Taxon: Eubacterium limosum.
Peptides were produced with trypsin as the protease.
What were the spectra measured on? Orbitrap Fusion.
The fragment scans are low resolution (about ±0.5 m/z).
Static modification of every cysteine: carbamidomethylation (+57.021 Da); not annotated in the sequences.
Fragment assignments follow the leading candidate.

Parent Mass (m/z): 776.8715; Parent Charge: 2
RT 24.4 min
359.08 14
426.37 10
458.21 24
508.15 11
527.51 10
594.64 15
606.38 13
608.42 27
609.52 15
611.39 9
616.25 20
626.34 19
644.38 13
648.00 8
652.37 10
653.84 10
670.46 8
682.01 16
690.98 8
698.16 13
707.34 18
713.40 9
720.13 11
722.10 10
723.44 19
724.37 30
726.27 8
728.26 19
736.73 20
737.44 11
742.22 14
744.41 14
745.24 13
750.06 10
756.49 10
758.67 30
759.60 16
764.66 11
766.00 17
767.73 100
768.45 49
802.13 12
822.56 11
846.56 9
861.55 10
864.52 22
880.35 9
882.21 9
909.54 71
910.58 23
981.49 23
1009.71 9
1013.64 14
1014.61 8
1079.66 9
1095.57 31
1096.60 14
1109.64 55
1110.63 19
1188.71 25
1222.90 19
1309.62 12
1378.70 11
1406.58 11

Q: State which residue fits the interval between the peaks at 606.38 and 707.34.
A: The match is threonine (T): gap 100.96, residue mass 101.05.

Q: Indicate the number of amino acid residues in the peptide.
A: A total of 16 residues.

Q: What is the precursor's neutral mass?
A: The value is 1551.728 Da, the product of (m/z − 1.00728) and 2.

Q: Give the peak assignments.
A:
m/z 426.37: b5-H2O
m/z 606.38: y6
m/z 626.34: b7-H2O
m/z 644.38: b7
m/z 690.98: y14^2+
m/z 707.34: y7
m/z 713.40: b8-H2O
m/z 767.73: precursor-H2O^2+
m/z 822.56: y8
m/z 846.56: b9
m/z 909.54: y9
m/z 910.58: y9 iso1
m/z 1109.64: y11
m/z 1110.63: y11 iso1
m/z 1222.90: y12
m/z 1406.58: b15

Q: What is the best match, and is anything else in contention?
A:
- DGGTITVSDTSSDGIK (confidence 99%)